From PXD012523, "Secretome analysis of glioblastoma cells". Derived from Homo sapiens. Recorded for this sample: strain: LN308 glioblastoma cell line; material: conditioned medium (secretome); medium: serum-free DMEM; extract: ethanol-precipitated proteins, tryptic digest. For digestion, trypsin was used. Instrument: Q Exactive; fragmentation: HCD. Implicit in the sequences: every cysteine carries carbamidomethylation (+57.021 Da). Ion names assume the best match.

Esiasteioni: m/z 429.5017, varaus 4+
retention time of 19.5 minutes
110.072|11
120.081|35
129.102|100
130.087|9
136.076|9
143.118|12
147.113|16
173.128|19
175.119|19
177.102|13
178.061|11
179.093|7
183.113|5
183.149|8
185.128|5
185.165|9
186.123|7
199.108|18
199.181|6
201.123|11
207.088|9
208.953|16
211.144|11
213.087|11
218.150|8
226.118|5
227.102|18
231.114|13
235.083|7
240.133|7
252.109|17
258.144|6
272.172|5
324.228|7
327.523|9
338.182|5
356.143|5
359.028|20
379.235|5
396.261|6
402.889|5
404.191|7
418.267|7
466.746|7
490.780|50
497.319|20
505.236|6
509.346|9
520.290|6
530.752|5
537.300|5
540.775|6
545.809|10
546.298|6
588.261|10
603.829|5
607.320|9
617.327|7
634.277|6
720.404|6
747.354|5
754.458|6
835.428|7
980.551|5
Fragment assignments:
175.119,y1
186.123,b2
272.172,y2
324.228,int PLL
327.523,y8+++
356.143,int EPE
379.235,b4-NH3
396.261,b4
402.889,y10+++
490.780,y8++
497.319,y4
509.346,b5
546.298,y9-H2O++
603.829,y10++
754.458,y6
980.551,y8
Candidate: GKPLLPEPEEKPKPR
How sure: near certain, 99%
Modified residues: none
Calculated mass: 1713.9778 Da
Mass error: -0.0 ppm
Bonds covered: 8 of 14
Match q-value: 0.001
From protein: Calpastatin (CAST, P20810)
Protein positions: 349-363
Protein's organism: Homo sapiens
Observed mass: 1713.978 Da
Residues whose order the peaks leave open: G1-K2, P3-L4, P6-E7, P8-E9, E10-K11, P12-K13